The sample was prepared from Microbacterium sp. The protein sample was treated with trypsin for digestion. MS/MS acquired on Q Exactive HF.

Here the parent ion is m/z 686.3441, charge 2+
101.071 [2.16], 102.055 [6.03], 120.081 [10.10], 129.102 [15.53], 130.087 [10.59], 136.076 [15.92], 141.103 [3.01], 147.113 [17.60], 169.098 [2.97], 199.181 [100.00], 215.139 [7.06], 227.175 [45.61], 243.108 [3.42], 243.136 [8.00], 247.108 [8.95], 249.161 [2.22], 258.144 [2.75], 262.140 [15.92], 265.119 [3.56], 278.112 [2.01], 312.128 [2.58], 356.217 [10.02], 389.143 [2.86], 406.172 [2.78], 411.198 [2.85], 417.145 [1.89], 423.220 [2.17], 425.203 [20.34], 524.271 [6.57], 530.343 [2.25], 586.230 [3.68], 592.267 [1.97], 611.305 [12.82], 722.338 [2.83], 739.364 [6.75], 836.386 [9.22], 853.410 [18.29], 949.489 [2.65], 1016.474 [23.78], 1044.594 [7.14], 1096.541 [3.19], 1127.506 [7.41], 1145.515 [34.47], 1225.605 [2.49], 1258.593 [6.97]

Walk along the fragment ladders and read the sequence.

Neutral precursor mass: 1370.674 Da, from m/z 686.3441 at charge 2+.

For the y series, read from the C-terminus and start from water plus a proton (19.018):
y1 147.113: +128.095 = K
y2 262.140: +115.027 = D
y3 425.203: +163.063 = Y
y4 524.271: +99.068 = V
y5 611.305: +87.034 = S
y6 739.364: +128.059 = Q
y7 853.410: +114.046 = N
y8 1016.474: +163.064 = Y
y9 1145.515: +129.041 = E
y10 1258.593: +113.078 = L/I
MH+ exceeds the last y ion by 113.09, corresponding to L/I

b ions in order from the N-terminus, measured from a proton (1.007):
b2 227.175: +226.168 = maybe L/I + L/I
b3 356.217: +129.042 = E

LLEYNQSVYDK is the matched peptide, and its calculated mass is 1370.672 Da. The ladders do not distinguish L from I.

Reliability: 99%
Fragment matches:
101.071	imm(Q)
102.055	imm(E)
129.102	y1-H2O
130.087	y1-NH3
136.076	imm(Y)
147.113	y1
199.181	a2
215.139	int(LE-CO)
227.175	b2
243.108	int(NQ)
243.136	int(LE)
262.140	y2
278.112	int(YN)
356.217	b3
406.172	int(YNQ)
425.203	y3
524.271	y4
611.305	y5
722.338	y6-NH3
739.364	y6
836.386	y7-NH3
853.410	y7
1016.474	y8
1127.506	y9-H2O
1145.515	y9
1258.593	y10